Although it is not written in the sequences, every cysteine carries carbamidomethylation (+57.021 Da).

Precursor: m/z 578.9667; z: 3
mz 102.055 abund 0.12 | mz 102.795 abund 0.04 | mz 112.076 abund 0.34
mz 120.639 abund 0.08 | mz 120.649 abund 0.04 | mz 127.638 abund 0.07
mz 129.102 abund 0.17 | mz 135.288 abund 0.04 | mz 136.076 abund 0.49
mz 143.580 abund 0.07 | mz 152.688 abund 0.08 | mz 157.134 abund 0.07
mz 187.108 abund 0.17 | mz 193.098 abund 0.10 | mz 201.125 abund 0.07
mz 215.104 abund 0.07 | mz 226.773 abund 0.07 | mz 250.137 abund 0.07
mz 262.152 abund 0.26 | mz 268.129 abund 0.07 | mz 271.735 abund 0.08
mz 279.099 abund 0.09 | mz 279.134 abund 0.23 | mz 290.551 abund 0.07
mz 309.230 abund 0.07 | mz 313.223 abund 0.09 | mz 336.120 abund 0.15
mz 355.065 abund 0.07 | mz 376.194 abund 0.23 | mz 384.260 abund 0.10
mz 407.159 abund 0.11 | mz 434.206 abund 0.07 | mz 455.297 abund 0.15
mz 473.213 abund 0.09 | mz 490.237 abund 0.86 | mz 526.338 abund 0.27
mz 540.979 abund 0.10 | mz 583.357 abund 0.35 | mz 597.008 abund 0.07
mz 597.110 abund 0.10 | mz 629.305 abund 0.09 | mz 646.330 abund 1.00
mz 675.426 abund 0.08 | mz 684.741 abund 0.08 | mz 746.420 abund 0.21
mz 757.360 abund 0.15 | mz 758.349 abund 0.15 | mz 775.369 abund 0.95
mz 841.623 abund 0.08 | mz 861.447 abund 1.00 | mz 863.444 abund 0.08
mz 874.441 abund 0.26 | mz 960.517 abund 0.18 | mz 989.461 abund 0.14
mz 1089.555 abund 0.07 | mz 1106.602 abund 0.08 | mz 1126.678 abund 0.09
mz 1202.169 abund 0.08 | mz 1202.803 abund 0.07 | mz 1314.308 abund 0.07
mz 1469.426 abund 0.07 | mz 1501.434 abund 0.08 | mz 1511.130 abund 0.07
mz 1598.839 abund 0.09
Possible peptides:
#1 KALAAAGYDVEK[+27.9949]NNSR (fairly confident)
PTMs: formylation on K12; Calculated mass: 1733.8697 Da; Backbone bonds with an ion: 12 of 15
Fragment annotation:
mz 102.055 abund 0.12 imm. E | mz 102.795 abund 0.04 unknown | mz 112.076 abund 0.34 unknown
mz 120.639 abund 0.08 unknown | mz 120.649 abund 0.04 unknown | mz 127.638 abund 0.07 unknown
mz 129.102 abund 0.17 unknown | mz 135.288 abund 0.04 unknown | mz 136.076 abund 0.49 imm. Y
mz 143.580 abund 0.07 unknown | mz 152.688 abund 0.08 unknown | mz 157.134 abund 0.07 unknown
mz 187.108 abund 0.17 DV-CO internal | mz 193.098 abund 0.10 unknown | mz 201.125 abund 0.07 unknown
mz 215.104 abund 0.07 DV internal | mz 226.773 abund 0.07 unknown | mz 250.137 abund 0.07 unknown
mz 262.152 abund 0.26 y(2) | mz 268.129 abund 0.07 unknown | mz 271.735 abund 0.08 unknown
mz 279.099 abund 0.09 YD internal | mz 279.134 abund 0.23 unknown | mz 290.551 abund 0.07 unknown
mz 309.230 abund 0.07 unknown | mz 313.223 abund 0.09 b(3) | mz 336.120 abund 0.15 GYD internal
mz 355.065 abund 0.07 unknown | mz 376.194 abund 0.23 y(3) | mz 384.260 abund 0.10 b(4)
mz 407.159 abund 0.11 AGYD internal | mz 434.206 abund 0.07 unknown | mz 455.297 abund 0.15 b(5)
mz 473.213 abund 0.09 y(4)-NH3 | mz 490.237 abund 0.86 y(4) | mz 526.338 abund 0.27 b(6)
mz 540.979 abund 0.10 unknown | mz 583.357 abund 0.35 b(7) | mz 597.008 abund 0.07 unknown
mz 597.110 abund 0.10 unknown | mz 629.305 abund 0.09 y(5)-NH3 | mz 646.330 abund 1.00 y(5)
mz 675.426 abund 0.08 unknown | mz 684.741 abund 0.08 unknown | mz 746.420 abund 0.21 b(8)
mz 757.360 abund 0.15 y(6)-H2O | mz 758.349 abund 0.15 y(6)-NH3 | mz 775.369 abund 0.95 y(6)
mz 841.623 abund 0.08 unknown | mz 861.447 abund 1.00 b(9) | mz 863.444 abund 0.08 unknown
mz 874.441 abund 0.26 y(7) | mz 960.517 abund 0.18 b(10) | mz 989.461 abund 0.14 y(8)
mz 1089.555 abund 0.07 b(11) | mz 1106.602 abund 0.08 unknown | mz 1126.678 abund 0.09 unknown
mz 1202.169 abund 0.08 unknown | mz 1202.803 abund 0.07 unknown | mz 1314.308 abund 0.07 unknown
mz 1469.426 abund 0.07 unknown | mz 1501.434 abund 0.08 unknown | mz 1511.130 abund 0.07 unknown
mz 1598.839 abund 0.09 unknown

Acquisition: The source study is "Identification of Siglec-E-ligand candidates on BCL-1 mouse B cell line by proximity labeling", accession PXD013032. The sample comes from Mus musculus. Conditions of this sample: strain: BCL-1; material: B cell line cells; treatment: Siglec-E-Fc bait; extract: streptavidin-enriched biotinylated proteins; fraction: gel area 5. The digest was prepared with trypsin. Acquired on Orbitrap Fusion with HCD.